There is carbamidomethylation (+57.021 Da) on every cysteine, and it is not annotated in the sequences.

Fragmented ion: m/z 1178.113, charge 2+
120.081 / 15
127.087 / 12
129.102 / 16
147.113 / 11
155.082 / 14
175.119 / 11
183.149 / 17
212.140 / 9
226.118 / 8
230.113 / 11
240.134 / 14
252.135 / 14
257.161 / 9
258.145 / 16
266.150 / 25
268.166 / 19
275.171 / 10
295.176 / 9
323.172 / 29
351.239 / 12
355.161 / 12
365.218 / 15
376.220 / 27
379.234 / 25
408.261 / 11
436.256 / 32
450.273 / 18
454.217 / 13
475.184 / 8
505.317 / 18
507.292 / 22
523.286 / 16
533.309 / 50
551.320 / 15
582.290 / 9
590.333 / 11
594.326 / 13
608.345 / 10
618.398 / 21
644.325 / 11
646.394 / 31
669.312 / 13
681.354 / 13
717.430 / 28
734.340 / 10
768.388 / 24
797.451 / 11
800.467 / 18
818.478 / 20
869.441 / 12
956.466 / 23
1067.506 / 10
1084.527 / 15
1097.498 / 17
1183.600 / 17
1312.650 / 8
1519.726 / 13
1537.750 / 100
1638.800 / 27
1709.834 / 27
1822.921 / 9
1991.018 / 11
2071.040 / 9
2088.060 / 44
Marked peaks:
* 120.08 = imm F
* 127.09 = int(GP-CO)
* 129.10 = y1-H2O
* 147.11 = y1
* 155.08 = int(GP)
* 183.15 = a2
* 226.12 = int(PQ)
* 230.11 = int(TQ)
* 252.14 = int(GPP)
* 257.16 = y2-H2O
* 258.15 = y2-NH3
* 266.15 = int(PPA)
* 268.17 = b3
* 275.17 = y2
* 323.17 = int(GPPA)
* 355.16 = int(PQE)
* 365.22 = b4
* 376.22 = y3
* 379.23 = int(PPAL)
* 450.27 = int(PPALA)
* 505.32 = a6
* 523.29 = y4
* 533.31 = b6
* 551.32 = int(PPALAT)
* 582.29 = int(PQEVQ)
* 594.33 = y5
* 618.40 = a7
* 646.39 = b7
* 681.35 = y6
* 717.43 = b8
* 768.39 = y7
* 800.47 = b9-H2O
* 818.48 = b9
* 869.44 = y8
* 956.47 = y9
* 1067.51 = y10-NH3
* 1084.53 = y10
* 1183.60 = y11
* 1312.65 = y12
* 1537.75 = y14
* 1638.80 = y15
* 1709.83 = y16
* 1822.92 = y17
* 1991.02 = y19
* 2071.04 = y20-NH3
* 2088.06 = y20
Sequence: PLGPPALATPQEVQSTSSAFTQK
Estimated probability: 95%
Other possibilities: PGLPPALATPQEVQSTSSAFTQK (5%)
Modifications: none; Formula: C104H167N27O35; Monoisotopic mass: 2354.2118 Da; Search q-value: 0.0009

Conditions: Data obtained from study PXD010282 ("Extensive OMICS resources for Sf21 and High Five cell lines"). The study covers Spodoptera frugiperda and Trichoplusia ni. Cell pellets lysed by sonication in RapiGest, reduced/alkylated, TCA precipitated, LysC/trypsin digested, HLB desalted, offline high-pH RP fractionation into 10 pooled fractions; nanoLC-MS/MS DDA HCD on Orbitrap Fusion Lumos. Conditions of this sample: strain: Sf21; material: cells; extract: tryptic peptides, high pH reversed-phase prefractionated; method: MaxQuant Andromeda peak list, HCD FTMS. The digestion used trypsin. Peaks come from MaxQuant's processed lists, in which most multiply charged fragments are given as 1+.